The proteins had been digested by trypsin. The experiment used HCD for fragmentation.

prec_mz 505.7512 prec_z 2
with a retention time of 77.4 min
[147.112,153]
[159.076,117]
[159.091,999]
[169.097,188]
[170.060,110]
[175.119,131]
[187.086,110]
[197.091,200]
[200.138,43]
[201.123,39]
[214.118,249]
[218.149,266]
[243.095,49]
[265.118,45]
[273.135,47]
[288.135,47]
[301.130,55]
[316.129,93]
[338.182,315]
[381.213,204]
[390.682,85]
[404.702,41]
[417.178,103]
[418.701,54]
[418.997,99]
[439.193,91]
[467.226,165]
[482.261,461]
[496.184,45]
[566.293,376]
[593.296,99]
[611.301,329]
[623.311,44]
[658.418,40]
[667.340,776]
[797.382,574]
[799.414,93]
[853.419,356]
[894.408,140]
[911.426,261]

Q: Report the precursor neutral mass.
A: Result 1009.488 Da; calc: (m/z − 1.00728) × 2.

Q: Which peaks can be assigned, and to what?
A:
- 147.112: y(1)
- 159.091: imm W
- 197.091: b(2)-NH3
- 200.138: y(2)-H2O
- 201.123: y(2)-NH3
- 214.118: b(2)
- 218.149: y(2)
- 265.118: internal-TY
- 273.135: internal-NW-CO
- 288.135: internal-WE-CO
- 301.130: internal-NW
- 316.129: internal-WE
- 381.213: y(3)
- 390.682: y(6)-NH3(2+)
- 417.178: internal-WET
- 482.261: y(4)
- 593.296: y(5)-H2O
- 611.301: y(5)
- 797.382: y(6)
- 894.408: y(7)-NH3
- 911.426: y(7)

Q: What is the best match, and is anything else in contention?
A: VNWETYAK
Match probability: 0.99